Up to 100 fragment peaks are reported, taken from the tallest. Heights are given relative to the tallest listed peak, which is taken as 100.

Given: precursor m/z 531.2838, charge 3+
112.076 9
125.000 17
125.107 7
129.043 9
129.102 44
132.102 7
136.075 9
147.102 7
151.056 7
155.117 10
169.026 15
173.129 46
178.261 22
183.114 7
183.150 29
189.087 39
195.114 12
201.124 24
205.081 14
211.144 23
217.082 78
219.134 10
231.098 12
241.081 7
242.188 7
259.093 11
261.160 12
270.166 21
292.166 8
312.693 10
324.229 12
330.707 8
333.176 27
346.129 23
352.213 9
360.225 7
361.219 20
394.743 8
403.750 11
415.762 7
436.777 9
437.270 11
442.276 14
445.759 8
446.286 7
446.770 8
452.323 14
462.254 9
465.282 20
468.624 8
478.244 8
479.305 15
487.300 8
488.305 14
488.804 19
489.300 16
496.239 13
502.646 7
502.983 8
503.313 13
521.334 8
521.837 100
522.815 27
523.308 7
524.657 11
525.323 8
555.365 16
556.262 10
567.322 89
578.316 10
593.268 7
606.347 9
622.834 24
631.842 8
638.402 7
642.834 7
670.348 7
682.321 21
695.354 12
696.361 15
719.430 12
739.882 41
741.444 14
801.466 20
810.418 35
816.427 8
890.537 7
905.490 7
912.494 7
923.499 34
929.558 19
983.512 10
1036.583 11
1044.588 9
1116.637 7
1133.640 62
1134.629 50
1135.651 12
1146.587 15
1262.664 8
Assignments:
205.081  y2
333.176  y3
496.239  y4
682.321  y5
810.418  y6
923.499  y7
462.254  y7++
1036.583  y8
1133.640  y9
567.322  y9++
1262.664  y10
631.842  y10++
696.361  y11++
739.882  y12++
201.124  b2
556.262  b5
905.490  y7-H2O
622.834  y10-H2O++
183.114  b2-H2O
173.129  a2
324.229  internal-PIL
452.323  internal-PILK
478.244  internal-KWY
593.268  internal-WYKD
638.402  internal-PILKW
801.466  internal-PILKWY
136.075  imm Y
Best hit: LSEEPILKWYKDA
ID confidence: confident
Mods: none
Formula: C75H114N16O22
Calculated monoisotopic mass: 1590.8294 Da
Share of listed intensity explained: 35%
Bond coverage: 11 of 12
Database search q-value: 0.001
Species: Homo sapiens

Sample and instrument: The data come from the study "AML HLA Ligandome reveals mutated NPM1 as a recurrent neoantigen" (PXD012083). Taxon: Homo sapiens. Take into account that no protease digestion was applied to these peptides. Fragmentation by HCD.